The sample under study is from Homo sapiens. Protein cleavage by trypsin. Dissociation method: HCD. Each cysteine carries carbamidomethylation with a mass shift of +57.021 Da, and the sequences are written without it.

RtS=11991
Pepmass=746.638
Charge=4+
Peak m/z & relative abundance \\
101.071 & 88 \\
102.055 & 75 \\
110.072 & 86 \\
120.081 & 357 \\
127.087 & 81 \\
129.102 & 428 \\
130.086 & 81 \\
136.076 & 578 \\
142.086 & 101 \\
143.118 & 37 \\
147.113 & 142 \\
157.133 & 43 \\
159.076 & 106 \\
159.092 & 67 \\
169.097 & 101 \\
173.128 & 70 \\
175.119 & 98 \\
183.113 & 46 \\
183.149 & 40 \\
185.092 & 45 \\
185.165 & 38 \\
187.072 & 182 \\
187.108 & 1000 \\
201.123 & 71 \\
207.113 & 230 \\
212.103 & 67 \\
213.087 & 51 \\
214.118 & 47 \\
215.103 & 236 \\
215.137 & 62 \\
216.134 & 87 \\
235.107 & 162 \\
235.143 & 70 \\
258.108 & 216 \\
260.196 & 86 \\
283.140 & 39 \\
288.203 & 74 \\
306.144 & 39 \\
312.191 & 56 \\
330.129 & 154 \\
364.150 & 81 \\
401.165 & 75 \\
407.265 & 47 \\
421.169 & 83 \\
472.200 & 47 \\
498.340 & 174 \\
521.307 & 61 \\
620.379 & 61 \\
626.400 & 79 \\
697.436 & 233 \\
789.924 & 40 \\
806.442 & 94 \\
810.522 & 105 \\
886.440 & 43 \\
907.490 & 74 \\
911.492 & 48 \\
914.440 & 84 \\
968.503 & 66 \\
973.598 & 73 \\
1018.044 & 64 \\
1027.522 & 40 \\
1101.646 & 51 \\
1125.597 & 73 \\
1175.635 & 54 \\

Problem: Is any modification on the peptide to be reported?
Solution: No, none to report.

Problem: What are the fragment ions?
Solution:
y1 +K: 147.113
y2 +L: 260.196
y3 +F: 407.265
y4 +N: 521.307
y5 +V: 620.379
y7 +GE: 806.442
y8 +T: 907.490
y14++: 789.924
y17++ +DLE: 968.503
y18++ +V: 1018.044
y20++ +SK: 1125.597
b2 +DV: 215.103
b3 +D: 330.129
b4 +A: 401.165
b5 +A: 472.200
y1-H2O: 129.102
y1-NH3: 130.086
a2: 187.108
int TG: 159.076
int DA: 187.072
int AY-CO: 207.113
int VN: 214.118
int TL: 215.137
int SK: 216.134
int AY: 235.107
int DAA: 258.108
int AAY: 306.144
int DAAY: 421.169
imm(E): 102.055
imm(F): 120.081
imm(Y): 136.076

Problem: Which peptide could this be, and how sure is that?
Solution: DVDAAYVSKVDLESRVDTLTGEVNFLK (confidence 0.99)

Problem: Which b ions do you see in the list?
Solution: b2, b3, b4 and b5.

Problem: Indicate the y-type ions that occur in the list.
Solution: y1, y2, y3, y4, y5, y7, y8, y14, y17, y18 and y20.